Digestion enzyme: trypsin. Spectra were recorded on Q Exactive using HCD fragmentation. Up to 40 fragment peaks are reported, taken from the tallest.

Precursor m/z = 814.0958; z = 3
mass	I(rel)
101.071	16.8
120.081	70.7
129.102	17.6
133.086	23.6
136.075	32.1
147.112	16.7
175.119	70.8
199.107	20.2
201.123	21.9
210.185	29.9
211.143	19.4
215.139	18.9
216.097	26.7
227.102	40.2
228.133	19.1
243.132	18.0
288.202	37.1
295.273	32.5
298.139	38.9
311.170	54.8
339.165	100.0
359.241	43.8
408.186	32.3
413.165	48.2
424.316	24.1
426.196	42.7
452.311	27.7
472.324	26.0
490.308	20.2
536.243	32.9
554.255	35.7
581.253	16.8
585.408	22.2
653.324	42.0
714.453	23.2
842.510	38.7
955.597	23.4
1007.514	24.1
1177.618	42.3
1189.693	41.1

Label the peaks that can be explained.
mz,ion
175.119,y1+ +R
288.202,y2+ +L
359.241,y3+ +A
472.324,y4+ +L
585.408,y5+ +L
714.453,y6+ +E
842.510,y7+ +Q
955.597,y8+ +L
1189.693,y10+ +SF
339.165,b3+ +(-17.03)-QNL
426.196,b4+ +S
554.255,b5+ +Q
653.324,b6+ +V
408.186,b4-H2O+
536.243,b5-H2O+
311.170,a3+
199.107,PE-CO internal
201.123,LS internal
215.139,EL-CO internal
216.097,SQ internal
227.102,PE internal
228.133,NL internal
243.132,EL internal
298.139,PEA internal
413.165,PEAD internal
101.071,Q immonium
120.081,F immonium

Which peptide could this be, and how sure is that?
(-17.03)-QNLSQVPEADSVSFLQELLALR [confident]

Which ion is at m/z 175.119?
Ion: y1+. m/z: 175.119. Corresponds to the last residue (R), charge 1+.

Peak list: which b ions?
b3, b4, b5 and b6.